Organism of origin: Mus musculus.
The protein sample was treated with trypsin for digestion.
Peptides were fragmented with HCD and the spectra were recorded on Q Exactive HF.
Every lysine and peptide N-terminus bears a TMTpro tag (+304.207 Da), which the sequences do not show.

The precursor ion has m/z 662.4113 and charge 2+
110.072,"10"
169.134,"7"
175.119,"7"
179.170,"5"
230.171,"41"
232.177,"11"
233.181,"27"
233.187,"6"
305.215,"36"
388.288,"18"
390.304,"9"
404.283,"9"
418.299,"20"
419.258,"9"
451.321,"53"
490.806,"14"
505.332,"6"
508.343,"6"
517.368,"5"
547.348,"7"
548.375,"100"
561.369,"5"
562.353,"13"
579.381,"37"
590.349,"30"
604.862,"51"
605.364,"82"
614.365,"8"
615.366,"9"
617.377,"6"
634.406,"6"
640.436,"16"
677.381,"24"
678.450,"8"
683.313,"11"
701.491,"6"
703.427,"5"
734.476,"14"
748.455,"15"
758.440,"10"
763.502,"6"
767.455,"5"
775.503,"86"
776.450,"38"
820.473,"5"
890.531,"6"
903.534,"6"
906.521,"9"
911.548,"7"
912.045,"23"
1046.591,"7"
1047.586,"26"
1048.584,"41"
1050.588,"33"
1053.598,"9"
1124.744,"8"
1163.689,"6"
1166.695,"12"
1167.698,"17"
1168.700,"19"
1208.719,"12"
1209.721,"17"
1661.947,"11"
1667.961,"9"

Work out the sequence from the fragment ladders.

The 2+ precursor ion, m/z 662.4113, has neutral mass 1322.808 Da.

y series, read from the C-terminus, starting from water plus a proton (19.018):
y1 451.321: +432.303 = K(+304.21)
y2 548.375: +97.054 = P
y4 734.476: +186.101 = perhaps S + V (order unknown)
y6 906.521: +172.045 = perhaps D + G (order unknown)
MH+ exceeds the last y ion by 417.29, corresponding to L/I with the terminal +304.21

We read the b series from the N-terminus, starting from a proton (1.007):
b1 418.299: +417.292 = L/I with the terminal +304.21
b3 590.349: +172.050 = perhaps D + G (order unknown)
b4 677.381: +87.032 = S
b5 776.450: +99.069 = V
What remains between the final b ion and the whole peptide (MH+, less water)? 529.35 = perhaps K(+304.21) + P (order unknown)

These singly charged ions give only part of the sequence: L(172.050 Da)SVPK. Read L as L or I.

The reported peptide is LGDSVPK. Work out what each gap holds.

The gap of 172.050 is GD, calculated 172.048.
Calculated mass 1322.805 Da; observed 1322.808 Da.

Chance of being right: 98%
Marked peaks: cleaved tag (305.215) | a1 (390.304) | b1 (418.299) | y1 (451.321) | y2 (548.375) | a3 (562.353) | b3 (590.349) | b4 (677.381) | y4 (734.476) | a5 (748.455) | b5-H2O (758.440) | b5 (776.450) | y6 (906.521)